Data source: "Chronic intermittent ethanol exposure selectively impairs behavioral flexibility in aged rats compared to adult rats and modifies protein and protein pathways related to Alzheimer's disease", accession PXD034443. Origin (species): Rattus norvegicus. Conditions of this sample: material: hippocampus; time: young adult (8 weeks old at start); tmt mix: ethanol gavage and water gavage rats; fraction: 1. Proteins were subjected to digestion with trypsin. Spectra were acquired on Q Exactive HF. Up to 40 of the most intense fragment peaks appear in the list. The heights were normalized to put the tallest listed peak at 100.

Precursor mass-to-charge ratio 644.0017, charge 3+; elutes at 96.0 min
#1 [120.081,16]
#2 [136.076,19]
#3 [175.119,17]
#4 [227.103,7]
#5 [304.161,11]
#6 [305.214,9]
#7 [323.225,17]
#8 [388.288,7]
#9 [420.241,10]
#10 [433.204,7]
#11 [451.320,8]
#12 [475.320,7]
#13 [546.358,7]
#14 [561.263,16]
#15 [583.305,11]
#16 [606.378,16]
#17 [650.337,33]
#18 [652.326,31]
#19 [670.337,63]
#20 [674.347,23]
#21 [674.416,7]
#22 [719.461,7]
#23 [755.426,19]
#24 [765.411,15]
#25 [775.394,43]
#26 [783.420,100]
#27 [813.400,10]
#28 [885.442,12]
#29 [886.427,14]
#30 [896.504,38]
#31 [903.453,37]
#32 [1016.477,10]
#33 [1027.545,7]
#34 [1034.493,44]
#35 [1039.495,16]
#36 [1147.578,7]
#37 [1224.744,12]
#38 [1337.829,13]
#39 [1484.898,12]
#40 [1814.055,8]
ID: [TMTpro]-DYSLIMQTLQEER - 99%
Theoretical neutral mass: 1928.9838 Da; Mass error: -0.3 ppm; Bonds covered: 12 of 12; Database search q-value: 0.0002; From protein: Transmembrane and coiled-coil domain family 1 (Tmcc1, D3ZH14); Taxon: Rattus norvegicus
Interpreted peaks: 136.076 [immonium Y] | 175.119 [y1] | 304.161 [y2] | 305.214 [intact tag] | 420.241 [b1] | 433.204 [y3] | 561.263 [y4] | 583.305 [b2] | 652.326 [b3-H2O] | 670.337 [b3] | 674.347 [y5] | 755.426 [a4] | 765.411 [b4-H2O] | 775.394 [y6] | 783.420 [b4] | 885.442 [y7-H2O] | 886.427 [y7-NH3] | 896.504 [b5] | 903.453 [y7] | 1016.477 [y8-H2O] | 1027.545 [b6] | 1034.493 [y8] | 1147.578 [y9]